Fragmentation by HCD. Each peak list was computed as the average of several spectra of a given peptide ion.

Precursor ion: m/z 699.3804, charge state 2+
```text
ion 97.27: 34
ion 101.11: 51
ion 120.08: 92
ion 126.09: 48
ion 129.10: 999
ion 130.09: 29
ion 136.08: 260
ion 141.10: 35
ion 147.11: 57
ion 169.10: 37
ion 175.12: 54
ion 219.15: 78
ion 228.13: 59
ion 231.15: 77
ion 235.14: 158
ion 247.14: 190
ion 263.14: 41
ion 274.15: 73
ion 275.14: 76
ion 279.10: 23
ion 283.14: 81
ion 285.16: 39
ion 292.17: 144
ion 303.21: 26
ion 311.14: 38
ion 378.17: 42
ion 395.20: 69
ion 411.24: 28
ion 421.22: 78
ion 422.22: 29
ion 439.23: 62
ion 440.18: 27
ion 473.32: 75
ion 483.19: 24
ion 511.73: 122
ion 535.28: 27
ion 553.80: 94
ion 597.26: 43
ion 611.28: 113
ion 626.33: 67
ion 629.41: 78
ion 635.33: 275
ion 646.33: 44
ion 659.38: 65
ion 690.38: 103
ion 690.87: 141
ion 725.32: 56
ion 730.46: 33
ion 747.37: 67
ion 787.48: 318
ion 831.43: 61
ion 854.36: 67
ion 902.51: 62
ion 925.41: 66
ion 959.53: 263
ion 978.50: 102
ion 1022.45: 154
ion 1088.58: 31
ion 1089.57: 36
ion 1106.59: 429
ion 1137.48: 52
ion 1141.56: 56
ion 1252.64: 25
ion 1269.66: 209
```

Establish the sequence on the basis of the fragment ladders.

The neutral mass of the precursor (m/z 699.3804, 2+) is 1396.746 Da.

With water plus a proton (19.018) as the starting point, the y ladder from the C-terminus reads:
y1 147.11: +128.09 = K
y2 303.21: +156.10 = R
y4 473.32: +170.11 = perhaps A + V, or G + L/I (order unknown)
y? 629.41: +156.09 = perhaps R, or G + V (order unknown)
y? 730.46: +101.05 = T
y? 787.48: +57.02 = G
y? 902.51: +115.03 = D
y? 959.53: +57.02 = G
y? 1106.59: +147.06 = F
y? 1269.66: +163.07 = Y
What remains between the final y ion and the whole peptide (MH+)? 128.09 = K

The b ladder begins at 1.007 (a proton) and is read from the N-terminus:
b2 292.17: +291.16 = perhaps K + Y (order unknown)
b3 439.23: +147.06 = F
b5 611.28: +172.05 = perhaps D + G (order unknown)

Partial sequence: KYFGDGT[156.09][170.11]RK.

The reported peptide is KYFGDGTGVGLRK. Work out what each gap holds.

The gap of 156.09 is GV, calculated 156.090.
The gap of 170.11 is GL, calculated 170.106.
Its calculated mass is 1396.746 Da, and the precursor gives 1396.746.

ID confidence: 0.99
Annotated peaks:
101.11,a1
120.08,imm F
129.10,y1-18
130.09,y1-17
136.08,imm Y
147.11,y1
274.15,b2-18
275.14,b2-17
283.14,internal YF-28
292.17,b2
303.21,y2
311.14,internal YF
411.24,a3
421.22,b3-18
439.23,b3
473.32,y4
483.19,internal YFGD
553.80,y11(2+)
611.28,b5
626.33,b12(2+)
629.41,y6
635.33,y12(2+)
690.38,parent-18(2+)
690.87,parent-17(2+)
730.46,y7
787.48,y8
902.51,y9
959.53,y10
1088.58,y11-18
1089.57,y11-17
1106.59,y11
1252.64,y12-17
1269.66,y12